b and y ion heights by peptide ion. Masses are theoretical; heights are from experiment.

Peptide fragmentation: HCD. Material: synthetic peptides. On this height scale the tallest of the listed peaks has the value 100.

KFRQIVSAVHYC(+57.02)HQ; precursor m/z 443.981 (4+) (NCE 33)
147.076	100	y1
216.640	3	b3²⁺
258.166	13	b6³⁺
280.669	4	b4²⁺
284.135	39	y2
304.118	5	y4²⁺
337.211	9	b5²⁺
372.648	53	y5²⁺
386.745	15	b6²⁺
389.565	7	b10³⁺
422.182	11	y6²⁺
444.166	19	y3
457.701	5	y7²⁺
465.780	33	b8²⁺
497.263	7	b12³⁺
499.918	8	y12³⁺
501.217	40	y8²⁺
515.314	21	b9²⁺
542.949	16	b13³⁺
548.940	87	y13³⁺
550.751	16	y9²⁺
560.330	4	b4
583.843	19	b10²⁺
607.229	43	y4
665.375	15	b11²⁺
744.288	27	y5
843.357	4	y6
930.552	9	b8
1001.426	4	y8
1029.620	5	b9

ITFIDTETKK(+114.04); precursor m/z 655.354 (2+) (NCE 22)
215.139	29	b2
261.156	19	y1
362.207	21	b3
389.251	5	y2
475.292	15	b4
490.298	7	y3
548.288	64	y8²⁺
590.318	13	b5
598.812	28	y9²⁺
619.341	15	y4
720.389	29	y5
835.416	100	y6
921.456	7	b8
948.500	49	y7
1049.551	6	b9
1095.568	66	y8
1196.616	10	y9

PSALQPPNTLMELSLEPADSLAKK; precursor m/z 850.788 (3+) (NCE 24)
256.129	11	b3
369.213	14	b4
497.272	68	b5
546.361	4	y5
829.478	39	y8
958.520	14	y9
1019.552	4	b10
1027.546	100	y19²⁺
1071.604	7	y10
1091.575	11	y20²⁺
1158.636	11	y11
1183.635	7	y22²⁺
1279.635	4	b12

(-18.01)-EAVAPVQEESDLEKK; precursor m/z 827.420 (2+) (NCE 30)
147.113	5	y1
275.208	12	y2
282.145	53	b3
353.182	25	b4
404.250	4	y3
450.235	6	b5
517.334	7	y4
549.303	4	b6
553.272	5	y9²⁺
602.806	4	y10²⁺
632.361	3	y5
651.333	100	y11²⁺
686.851	28	y12²⁺
719.393	8	y6
736.386	2	y13²⁺
806.404	1	b8
848.436	10	y7
977.479	18	y8
1105.537	24	y9
1204.606	8	y10
1301.658	40	y11
1372.695	2	y12